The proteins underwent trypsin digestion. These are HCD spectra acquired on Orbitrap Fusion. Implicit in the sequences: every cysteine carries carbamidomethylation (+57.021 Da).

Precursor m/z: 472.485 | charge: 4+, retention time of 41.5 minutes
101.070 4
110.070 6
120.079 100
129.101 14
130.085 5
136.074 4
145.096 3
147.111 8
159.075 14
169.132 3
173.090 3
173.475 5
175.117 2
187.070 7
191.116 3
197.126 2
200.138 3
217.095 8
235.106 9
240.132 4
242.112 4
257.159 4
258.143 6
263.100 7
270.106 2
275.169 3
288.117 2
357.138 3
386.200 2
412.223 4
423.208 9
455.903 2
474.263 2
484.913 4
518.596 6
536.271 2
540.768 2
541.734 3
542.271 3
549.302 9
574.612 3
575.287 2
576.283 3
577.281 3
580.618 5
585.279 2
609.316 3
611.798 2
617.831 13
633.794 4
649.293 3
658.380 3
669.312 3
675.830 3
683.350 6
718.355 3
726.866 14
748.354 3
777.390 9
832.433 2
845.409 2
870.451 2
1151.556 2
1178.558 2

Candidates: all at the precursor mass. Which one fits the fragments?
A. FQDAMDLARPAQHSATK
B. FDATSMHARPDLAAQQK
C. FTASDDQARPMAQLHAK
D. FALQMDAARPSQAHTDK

B
Series b and y, matched ions: 2 for A, 16 for B, 4 for C and 2 for D.

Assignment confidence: 0.99
Annotated peaks:
  101.07 Q immonium
  110.07 H immonium
  120.08 F immonium
  129.10 y1-H2O
  130.09 y1-NH3
  145.10 int AT-CO
  147.11 y1
  159.08 int DA-CO
  173.09 int AT
  187.07 int DA
  235.11 a2
  257.16 y2-H2O
  258.14 y2-NH3
  263.10 b2
  270.11 int DAT-H2O
  275.17 y2
  288.12 int DAT
  386.20 y3-NH3
  412.22 y11(3+)
  455.90 y12(3+)
  474.26 y4
  484.91 y13(3+)
  518.60 y14(3+)
  542.27 y15(3+)
  549.30 y10(2+)
  580.62 y16(3+)
  609.32 y11-NH3(2+)
  617.83 y11(2+)
  658.38 y6
  683.35 y12(2+)
  718.36 y13-NH3(2+)
  726.87 y13(2+)
  777.39 y14(2+)